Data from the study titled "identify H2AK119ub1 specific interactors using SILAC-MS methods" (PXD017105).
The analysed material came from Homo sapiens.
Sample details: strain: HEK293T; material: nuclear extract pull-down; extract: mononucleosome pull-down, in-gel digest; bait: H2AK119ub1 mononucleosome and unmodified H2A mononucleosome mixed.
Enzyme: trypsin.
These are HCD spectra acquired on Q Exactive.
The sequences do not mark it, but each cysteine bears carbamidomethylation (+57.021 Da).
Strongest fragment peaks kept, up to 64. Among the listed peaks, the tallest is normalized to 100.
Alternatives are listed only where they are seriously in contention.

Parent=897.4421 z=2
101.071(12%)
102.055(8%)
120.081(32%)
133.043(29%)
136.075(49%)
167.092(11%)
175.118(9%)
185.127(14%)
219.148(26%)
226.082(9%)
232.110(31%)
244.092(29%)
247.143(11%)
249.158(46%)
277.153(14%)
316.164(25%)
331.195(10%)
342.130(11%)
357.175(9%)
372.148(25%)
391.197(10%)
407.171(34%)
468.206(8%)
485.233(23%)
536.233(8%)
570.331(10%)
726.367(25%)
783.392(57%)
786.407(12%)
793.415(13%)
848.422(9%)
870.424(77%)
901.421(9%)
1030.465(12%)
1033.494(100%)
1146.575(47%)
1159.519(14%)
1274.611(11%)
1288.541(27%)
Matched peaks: {"1033.49": "y10", "870.42": "y9", "783.39": "y8", "136.08": "imm(Y)", "1146.58": "y11", "249.16": "a2", "244.09": "internal-NE", "726.37": "y7", "372.15": "internal-NEQ", "485.23": "internal-LNEQ", "277.15": "b2", "185.13": "y1", "101.07": "imm(Q)", "391.20": "b3", "357.18": "internal-LNE", "226.08": "internal-NE-18", "102.06": "imm(E)"}
Plausible peptides:
* YLNEQLYSGPSSAAQR[Label:13C(6)15N(4)] 99%
Molecular formula: C71[13C]6H118N18[15N]4O27
Theoretical neutral mass: 1792.8619 Da
Precursor mass error: +4.3 ppm
Intensity explained: 60%
Cleavages seen: 8 of 15
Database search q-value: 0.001
Source protein: Ribosomal RNA-processing protein 8 (RRP8, O43159)
Location: 253-268
Measured neutral mass: 1792.870 Da
Order not fixed by the main ion series: Y1-L2, E4-Q5, P10-Q15